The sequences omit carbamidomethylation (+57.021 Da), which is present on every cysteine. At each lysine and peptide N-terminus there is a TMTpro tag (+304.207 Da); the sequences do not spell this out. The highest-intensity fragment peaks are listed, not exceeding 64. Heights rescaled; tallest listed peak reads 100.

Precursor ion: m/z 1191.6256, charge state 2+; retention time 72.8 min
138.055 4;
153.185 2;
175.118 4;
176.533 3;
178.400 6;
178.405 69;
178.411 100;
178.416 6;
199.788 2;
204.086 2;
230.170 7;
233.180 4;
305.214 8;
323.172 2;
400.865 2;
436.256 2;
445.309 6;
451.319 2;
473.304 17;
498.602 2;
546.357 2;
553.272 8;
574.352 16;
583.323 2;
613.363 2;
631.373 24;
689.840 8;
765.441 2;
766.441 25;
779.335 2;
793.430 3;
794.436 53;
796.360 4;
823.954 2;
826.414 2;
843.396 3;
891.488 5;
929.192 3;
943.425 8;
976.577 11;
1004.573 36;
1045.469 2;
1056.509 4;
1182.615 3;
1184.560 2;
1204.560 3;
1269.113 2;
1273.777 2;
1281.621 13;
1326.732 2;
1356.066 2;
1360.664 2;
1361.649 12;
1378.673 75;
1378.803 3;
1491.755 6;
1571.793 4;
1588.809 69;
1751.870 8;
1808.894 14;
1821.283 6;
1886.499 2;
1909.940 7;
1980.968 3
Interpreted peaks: 175.12 is y(1)+ +R, 553.27 is y(4)+ +SQY, 796.36 is y(6)+ +NE, 943.43 is y(7)+ +F, 1056.51 is y(8)+ +I, 1184.56 is y(9)+ +Q, 1281.62 is y(10)+ +P, 1378.67 is y(11)+ +P, 689.84 is y(11)++, 1491.76 is y(12)+ +L, 1588.81 is y(13)+ +P, 1751.87 is y(14)+ +Y, 1808.89 is y(15)+ +G, 1909.94 is y(16)+ +T, 1980.97 is y(17)+ +A, 473.30 is b(2)+ +PA, 574.35 is b(3)+ +T, 631.37 is b(4)+ +G, 794.44 is b(5)+ +Y, 891.49 is b(6)+ +P, 1004.57 is b(7)+ +L, 1326.73 is b(10)+ +PPQ, 779.34 is y(6)-NH3+, 1360.66 is y(11)-H2O+, 1361.65 is y(11)-NH3+, 1571.79 is y(13)-NH3+, 613.36 is b(4)-H2O+, 445.31 is a(2)+, 546.36 is a(3)+, 766.44 is a(5)+, 976.58 is a(7)+, 1182.62 is precursor-H2O++, 323.17 is int(PPQ), 436.26 is int(LPPQ), 583.32 is int(PPQIF), 305.21 is intact tag
Plausible peptides:
#1 PATGYPLPPQIFNESQYR	0.99
Mods: only the fixed ones; Elemental formula: C104[13C]7H165N25[15N]2O31; Calculated monoisotopic mass: 2381.2340 Da; Error: +1.1 ppm; Bonds covered: 14 of 17; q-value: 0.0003; Observed mass: 2381.237 Da; Residues whose order the peaks leave open: N13-E14, S15-Y17

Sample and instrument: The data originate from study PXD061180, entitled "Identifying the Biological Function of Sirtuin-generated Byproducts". organism=Homo sapiens. Recorded for this sample: strain: HCT116; material: cell lysate; extract: soluble fraction after 48-58 °C heat gradient; multiplexed treatments: water control, O-acetyl-ADP-ribose, ADP-ribose, nicotinamide, NAD, AMP (1 mM each). Proteins were proteolysed with trypsin. The peptide ions were fragmented by HCD; the mass spectrometer was Orbitrap Fusion Lumos.